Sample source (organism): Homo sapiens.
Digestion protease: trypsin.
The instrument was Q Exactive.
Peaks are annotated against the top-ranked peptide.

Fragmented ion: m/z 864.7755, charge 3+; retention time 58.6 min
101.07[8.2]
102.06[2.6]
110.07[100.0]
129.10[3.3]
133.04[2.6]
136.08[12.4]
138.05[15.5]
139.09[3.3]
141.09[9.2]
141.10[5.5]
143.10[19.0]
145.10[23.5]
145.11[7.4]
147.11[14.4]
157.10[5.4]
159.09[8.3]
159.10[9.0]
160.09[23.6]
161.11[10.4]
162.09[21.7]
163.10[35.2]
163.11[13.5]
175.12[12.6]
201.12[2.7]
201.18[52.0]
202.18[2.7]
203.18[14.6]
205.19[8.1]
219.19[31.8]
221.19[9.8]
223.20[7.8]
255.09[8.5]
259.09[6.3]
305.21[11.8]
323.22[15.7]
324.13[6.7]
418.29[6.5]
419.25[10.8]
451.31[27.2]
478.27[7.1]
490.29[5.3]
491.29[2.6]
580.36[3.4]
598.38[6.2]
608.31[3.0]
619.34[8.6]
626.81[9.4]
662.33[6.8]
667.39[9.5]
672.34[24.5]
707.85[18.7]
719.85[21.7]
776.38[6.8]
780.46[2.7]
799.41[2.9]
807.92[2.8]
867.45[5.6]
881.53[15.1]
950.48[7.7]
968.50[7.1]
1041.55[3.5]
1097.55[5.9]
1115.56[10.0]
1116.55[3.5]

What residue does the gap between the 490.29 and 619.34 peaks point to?
The gap comes to 129.05. The residue that fits is glutamate (E), residue mass 129.04.

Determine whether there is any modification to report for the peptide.
Yes, specifically an iTRAQ 8-plex tag on the N-terminus, carbamidomethylation on C12 and an iTRAQ 8-plex tag on K17.

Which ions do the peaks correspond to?
451.31 is y1 | 580.36 is y2 | 667.39 is y3 | 780.46 is y4 | 881.53 is y5 | 1041.55 is y6 | 419.25 is b1 | 490.29 is b2 | 619.34 is b3 | 867.45 is b5 | 968.50 is b6 | 1115.56 is b7 | 626.81 is b8++ | 662.33 is b9++ | 719.85 is b10++ | 776.38 is b11++ | 950.48 is b6-H2O | 1097.55 is b7-H2O | 324.13 is internal-HAD | 102.06 is imm. E | 110.07 is imm. H | 133.04 is imm. C(cam)

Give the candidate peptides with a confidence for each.
1. [iTRAQ8plex]-NAETFTFHADIC[Carbamidomethyl]TLSEK[iTRAQ8plex]	0.99

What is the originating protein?
Albumin (ALB, P02768), residues 527 to 543.